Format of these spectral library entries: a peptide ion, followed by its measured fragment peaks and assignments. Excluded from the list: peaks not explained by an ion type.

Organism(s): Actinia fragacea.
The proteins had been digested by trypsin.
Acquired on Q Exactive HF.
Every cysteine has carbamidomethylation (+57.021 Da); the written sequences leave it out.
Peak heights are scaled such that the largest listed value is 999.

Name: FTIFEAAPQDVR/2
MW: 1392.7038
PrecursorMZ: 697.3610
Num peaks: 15
120.081 551 imm(F)
215.138 170 internal TI
221.128 260 a2
231.112 364 b2-H2O
249.123 451 b2
274.186 694 y2
277.117 187 internal FE
344.195 362 b3-H2O
597.295 131 y5-NH3
614.322 979 y5
685.358 499 y6
756.396 750 y7
885.441 886 y8
1032.505 999 y9
1145.589 274 y10
Posterior probability: 0.99

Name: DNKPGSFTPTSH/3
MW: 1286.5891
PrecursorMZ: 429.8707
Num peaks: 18
110.071 293 imm(H)
120.081 999 imm(F)
155.081 87 internal PG
156.076 925 y1
221.108 529 y4++
225.098 269 y2-H2O
230.077 88 b2
242.113 117 internal PGS
243.108 643 y2
344.156 301 y3
389.180 120 internal PGSF
423.198 140 y4-H2O
441.208 939 y4
456.712 98 y9-H2O++
542.254 137 y5
581.265 127 b6-H2O
599.277 128 b6
746.345 125 b7
Posterior probability: 0.99

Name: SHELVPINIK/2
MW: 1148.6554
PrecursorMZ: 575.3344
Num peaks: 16
102.055 222 imm(E)
110.071 454 imm(H)
129.102 657 y1-H2O
130.086 258 y1-NH3
147.112 501 y1
225.097 999 b2
260.196 215 y2
325.186 269 internal PIN
354.139 416 b3
374.238 187 y3
467.224 248 b4
531.815 192 y9++
566.291 257 b5
584.375 707 y5
796.524 231 y7
925.570 313 y8
Posterior probability: 0.99

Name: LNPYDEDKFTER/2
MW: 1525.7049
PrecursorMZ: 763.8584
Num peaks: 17
175.118 79 y1
200.138 52 a2
228.133 179 b2
233.127 120 internal PY-CO
261.122 39 internal PY
376.149 85 internal PYD
405.210 161 y3
552.276 52 y4
601.766 135 y9++
650.292 999 y10++
680.367 116 y5
707.313 64 y11++
755.341 65 p-NH3++
924.433 129 y7
1039.462 245 y8
1202.518 128 y9
1299.581 343 y10
Posterior probability: 0.99